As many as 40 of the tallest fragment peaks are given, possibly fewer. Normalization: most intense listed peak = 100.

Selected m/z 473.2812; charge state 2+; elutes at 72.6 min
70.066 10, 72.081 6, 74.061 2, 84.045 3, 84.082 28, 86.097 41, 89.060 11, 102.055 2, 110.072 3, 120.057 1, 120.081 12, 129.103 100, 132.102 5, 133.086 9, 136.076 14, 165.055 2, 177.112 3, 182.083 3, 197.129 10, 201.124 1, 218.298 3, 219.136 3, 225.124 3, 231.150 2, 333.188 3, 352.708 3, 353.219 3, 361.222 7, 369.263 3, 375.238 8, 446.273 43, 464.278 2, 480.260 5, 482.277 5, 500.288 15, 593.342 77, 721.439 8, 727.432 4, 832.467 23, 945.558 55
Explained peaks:
- 132.102: y1 +L
- 219.136: y2 +S
- 375.238: y3 +R
- 446.273: y4 +A
- 593.342: y5 +F
- 721.439: y6 +K
- 361.222: y6(2+)
- 225.124: b2 +[Gln->pyro-Glu]-QL
- 353.219: b3 +K
- 500.288: b4 +F
- 727.432: b6 +AR
- 201.124: y2-H2O
- 352.708: y6-NH3(2+)
- 482.277: b4-H2O
- 84.045: a1
- 197.129: a2
- 464.278: precursor-H2O(2+)
- 945.558: precursor
- 84.082: K-NH3 immonium
- 86.097: L/I immonium
- 120.081: F immonium
Proposed peptide: [Gln->pyro-Glu]-QLKFARSL
Match probability: 99%
PTMs: cyclisation to pyroglutamate on the N-terminus
Chemical formula: C44H72N12O11
Precursor mass error: +3.7 ppm
Matched intensity: 62%
Taxon: Homo sapiens

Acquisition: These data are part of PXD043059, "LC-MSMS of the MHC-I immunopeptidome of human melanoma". Species: Homo sapiens. Conditions of this sample: extract: MHC class I immunoprecipitated peptides. No protease was used to prepare these peptides. Run on orbitrap.